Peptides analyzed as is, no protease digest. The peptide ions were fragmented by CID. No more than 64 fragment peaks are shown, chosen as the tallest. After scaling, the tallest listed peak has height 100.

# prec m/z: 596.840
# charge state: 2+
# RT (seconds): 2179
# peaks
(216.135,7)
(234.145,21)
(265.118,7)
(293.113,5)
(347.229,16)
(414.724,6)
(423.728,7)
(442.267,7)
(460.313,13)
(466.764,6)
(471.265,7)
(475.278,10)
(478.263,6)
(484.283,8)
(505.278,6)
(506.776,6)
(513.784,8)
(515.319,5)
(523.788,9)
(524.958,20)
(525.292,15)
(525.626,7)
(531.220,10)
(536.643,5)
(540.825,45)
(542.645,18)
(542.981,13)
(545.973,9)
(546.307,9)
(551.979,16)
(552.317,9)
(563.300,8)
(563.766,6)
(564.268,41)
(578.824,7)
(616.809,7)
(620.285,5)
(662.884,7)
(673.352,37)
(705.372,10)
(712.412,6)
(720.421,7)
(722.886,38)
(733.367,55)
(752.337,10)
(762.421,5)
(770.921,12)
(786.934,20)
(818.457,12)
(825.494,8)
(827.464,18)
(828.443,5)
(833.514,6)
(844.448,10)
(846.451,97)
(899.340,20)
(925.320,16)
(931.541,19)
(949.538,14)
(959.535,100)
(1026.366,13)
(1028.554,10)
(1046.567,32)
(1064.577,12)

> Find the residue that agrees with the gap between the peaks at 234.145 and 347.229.
The spacing of 113.084 matches leucine or isoleucine (L/I), whose residue mass is 113.084.

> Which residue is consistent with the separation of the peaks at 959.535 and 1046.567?
They sit 87.032 apart, and that matches serine (S) (residue mass 87.032).

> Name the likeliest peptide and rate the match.
1) SRMSASILLSK - near certain

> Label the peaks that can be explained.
{"959.535": "b9", "846.451": "b8", "733.367": "b7", "1046.567": "b10", "234.145": "y2", "931.541": "a9", "347.229": "y3", "949.538": "y9", "460.313": "y4", "818.457": "a8", "1028.554": "b10-H2O", "705.372": "a7", "475.278": "y9^2", "523.788": "b10^2", "216.135": "y2-H2O", "471.265": "b9-H2O^2", "423.728": "b8^2", "466.764": "y9-NH3^2", "414.724": "b8-H2O^2", "620.285": "b6", "828.443": "b8-H2O"}

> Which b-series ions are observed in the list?
b6, b7, b8, b9 and b10.

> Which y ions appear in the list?
y2, y3, y4 and y9.

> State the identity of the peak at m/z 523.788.
The annotation at m/z 523.788 is b10^2, which stands for the first 10 residues (SRMSASILLS), charge 2+.

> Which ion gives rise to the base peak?
That peak, m/z 959.535, is b9: the first 9 residues (SRMSASILL), charge 1+.